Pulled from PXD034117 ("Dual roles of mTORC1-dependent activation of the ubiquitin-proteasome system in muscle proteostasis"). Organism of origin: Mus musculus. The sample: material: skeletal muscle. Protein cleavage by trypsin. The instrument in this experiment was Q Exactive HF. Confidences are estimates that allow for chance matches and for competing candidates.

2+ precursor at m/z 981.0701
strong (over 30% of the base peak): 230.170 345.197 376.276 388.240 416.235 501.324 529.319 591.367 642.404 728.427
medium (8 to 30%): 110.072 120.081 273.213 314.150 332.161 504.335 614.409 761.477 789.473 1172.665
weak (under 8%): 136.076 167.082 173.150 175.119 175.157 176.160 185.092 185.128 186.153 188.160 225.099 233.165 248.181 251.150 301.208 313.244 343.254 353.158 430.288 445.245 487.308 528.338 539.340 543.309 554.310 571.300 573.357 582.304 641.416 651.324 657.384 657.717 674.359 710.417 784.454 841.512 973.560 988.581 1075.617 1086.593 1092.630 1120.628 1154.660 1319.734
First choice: [TMT6plex]-DAILFPSFIHSQK[TMT6plex], 0.50; alternatively [TMT6plex]-DALLFPSFIHSQK[TMT6plex], 0.50
The sequence fits with Ile and with Leu.
Peak assignments, taking the likeliest candidate: {"376.276": "y1+", "504.335": "y2+", "591.367": "y3+", "728.427": "y4+", "841.512": "y5+", "988.581": "y6+", "1075.617": "y7+", "1172.665": "y8+", "1319.734": "y9+", "345.197": "b1+", "416.235": "b2+", "529.319": "b3+", "642.404": "b4+", "789.473": "b5+", "973.560": "b7+", "1120.628": "b8+", "487.308": "y2-NH3+", "573.357": "y3-H2O+", "710.417": "y4-H2O+", "1154.660": "y8-H2O+", "388.240": "a2+", "501.324": "a3+", "614.409": "a4+", "761.477": "a5+", "1092.630": "a8+", "167.082": "PS-H2O internal", "185.092": "PS internal", "185.128": "AI internal", "225.099": "HS internal", "251.150": "IH internal", "314.150": "FPS-H2O internal", "332.161": "FPS internal", "353.158": "HSQ internal", "445.245": "LFPS internal", "582.304": "PSFIH internal", "110.072": "imm(H)", "120.081": "imm(F)", "230.170": "whole tag"}